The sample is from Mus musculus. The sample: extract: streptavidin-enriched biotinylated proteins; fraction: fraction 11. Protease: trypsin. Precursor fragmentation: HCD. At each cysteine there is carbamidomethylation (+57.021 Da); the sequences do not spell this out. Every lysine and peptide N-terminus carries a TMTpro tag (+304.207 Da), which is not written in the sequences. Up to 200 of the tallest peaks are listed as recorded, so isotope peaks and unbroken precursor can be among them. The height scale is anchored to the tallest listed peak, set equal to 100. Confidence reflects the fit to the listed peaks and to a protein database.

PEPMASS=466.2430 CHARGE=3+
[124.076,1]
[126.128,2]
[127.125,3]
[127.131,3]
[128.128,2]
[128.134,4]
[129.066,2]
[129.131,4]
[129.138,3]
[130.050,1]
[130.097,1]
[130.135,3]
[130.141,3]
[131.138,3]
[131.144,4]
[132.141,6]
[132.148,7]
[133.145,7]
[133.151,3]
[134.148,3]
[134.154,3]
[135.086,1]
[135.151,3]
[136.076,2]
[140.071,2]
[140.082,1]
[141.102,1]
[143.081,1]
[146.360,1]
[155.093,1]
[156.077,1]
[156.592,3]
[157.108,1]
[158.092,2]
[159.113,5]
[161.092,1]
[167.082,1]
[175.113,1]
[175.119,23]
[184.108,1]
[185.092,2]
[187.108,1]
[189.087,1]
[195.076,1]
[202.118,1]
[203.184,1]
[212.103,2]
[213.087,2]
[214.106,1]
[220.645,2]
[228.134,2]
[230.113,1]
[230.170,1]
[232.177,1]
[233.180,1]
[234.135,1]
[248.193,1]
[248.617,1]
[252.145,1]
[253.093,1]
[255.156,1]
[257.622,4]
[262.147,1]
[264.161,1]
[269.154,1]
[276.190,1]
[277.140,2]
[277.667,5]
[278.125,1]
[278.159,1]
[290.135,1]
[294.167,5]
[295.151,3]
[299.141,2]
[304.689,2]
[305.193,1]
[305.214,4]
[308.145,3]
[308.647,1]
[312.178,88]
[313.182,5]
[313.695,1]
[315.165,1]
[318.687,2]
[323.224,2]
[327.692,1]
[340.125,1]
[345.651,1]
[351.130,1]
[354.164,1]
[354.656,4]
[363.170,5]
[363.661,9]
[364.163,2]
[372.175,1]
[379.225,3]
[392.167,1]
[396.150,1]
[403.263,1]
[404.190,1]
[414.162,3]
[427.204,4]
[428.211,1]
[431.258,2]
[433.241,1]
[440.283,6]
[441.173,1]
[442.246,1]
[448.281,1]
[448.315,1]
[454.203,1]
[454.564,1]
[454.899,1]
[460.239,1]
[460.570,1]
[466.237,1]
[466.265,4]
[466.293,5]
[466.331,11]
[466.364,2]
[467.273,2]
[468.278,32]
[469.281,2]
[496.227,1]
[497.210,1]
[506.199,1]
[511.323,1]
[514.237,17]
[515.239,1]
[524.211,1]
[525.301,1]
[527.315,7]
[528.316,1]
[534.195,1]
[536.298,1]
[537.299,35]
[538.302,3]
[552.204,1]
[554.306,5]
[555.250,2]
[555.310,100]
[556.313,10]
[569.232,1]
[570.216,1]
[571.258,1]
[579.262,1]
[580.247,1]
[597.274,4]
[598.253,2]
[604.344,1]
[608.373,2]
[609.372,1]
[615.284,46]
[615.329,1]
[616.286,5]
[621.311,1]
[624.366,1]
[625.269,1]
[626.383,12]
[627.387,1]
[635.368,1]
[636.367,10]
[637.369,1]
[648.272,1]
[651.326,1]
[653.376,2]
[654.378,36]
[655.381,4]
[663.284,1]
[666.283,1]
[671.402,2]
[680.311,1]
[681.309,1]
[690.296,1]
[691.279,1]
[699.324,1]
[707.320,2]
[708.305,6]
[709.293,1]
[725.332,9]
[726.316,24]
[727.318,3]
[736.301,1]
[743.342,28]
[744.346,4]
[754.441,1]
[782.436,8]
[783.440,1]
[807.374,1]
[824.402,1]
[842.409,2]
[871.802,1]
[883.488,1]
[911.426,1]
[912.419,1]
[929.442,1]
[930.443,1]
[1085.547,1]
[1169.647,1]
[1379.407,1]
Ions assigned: 126.128 tag reporter, 127.125 tag reporter, 127.131 tag reporter, 128.128 tag reporter, 128.134 tag reporter, 129.131 tag reporter, 129.138 tag reporter, 130.135 tag reporter, 130.141 tag reporter, 131.138 tag reporter, 131.144 tag reporter, 132.141 tag reporter, 132.148 tag reporter, 133.145 tag reporter, 133.151 tag reporter, 134.148 tag reporter, 134.154 tag reporter, 135.151 tag reporter, 136.076 Y immonium, 156.592 y2++, 157.108 y1-H2O+, 158.092 y1-NH3+, 159.113 internal SV-CO, 161.092 internal TS-CO, 175.119 y1+, 187.108 internal SV, 189.087 internal TS, 202.118 internal QT-CO, 212.103 internal QT-H2O, 214.106 y3++, 228.134 internal VQ, 230.113 internal QT, 248.617 y4-H2O++, 253.093 internal DH, 257.622 y4++, 294.167 y2-H2O+, 295.151 y2-NH3+, 299.141 y5-H2O++, 305.214 whole tag, 308.145 y5++, 308.647 y5++ iso1, 312.178 y2+, 313.182 y2+ iso1, 315.165 internal SVQ, 340.125 internal SDH, 363.170 y6-H2O++, 363.661 y6-NH3++, 364.163 y6-NH3++ iso1, 372.175 y6++, 427.204 y3+, 428.211 y3+ iso1, 440.283 a1+, 441.173 internal TSDH, 460.239 p-H2O+++, 460.570 p-NH3+++, 468.278 b1+, 469.281 b1+ iso1, 496.227 y4-H2O+, 497.210 y4-NH3+, 514.237 y4+, 515.239 y4+ iso1, 527.315 a2+, 528.316 a2+ iso1, 537.299 b2-H2O+, 538.302 b2-H2O+ iso1, 555.310 b2+, 556.313 b2+ iso1, 597.274 y5-H2O+, 598.253 y5-NH3+, 615.284 y5+, 616.286 y5+ iso1, 626.383 a3+, 627.387 a3+ iso1, 636.367 b3-H2O+, 637.369 b3-H2O+ iso1, 654.378 b3+, 655.381 b3+ iso1, 725.332 y6-H2O+, 726.316 y6-NH3+, 727.318 y6-NH3+ iso1, 743.342 y6+, 744.346 y6+ iso1, 754.441 a4+, 782.436 b4+, 783.440 b4+ iso1, 824.402 y7-H2O+, 842.409 y7+, 883.488 b5+, 911.426 y8-H2O+, 912.419 y8-NH3+, 929.442 y8+, 930.443 y8+ iso1, 1085.547 b7+
Peptide candidates:
1. YSVQTSDHR | 99%
Elemental formula: C53[13C]7H94N16[15N]2O20; Monoisotopic mass: 1395.7067 Da; Error: +0.3 ppm; Explained intensity: 83%; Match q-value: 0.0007; Source protein: Fascin (Fscn1, Q61553); Taxon: Mus musculus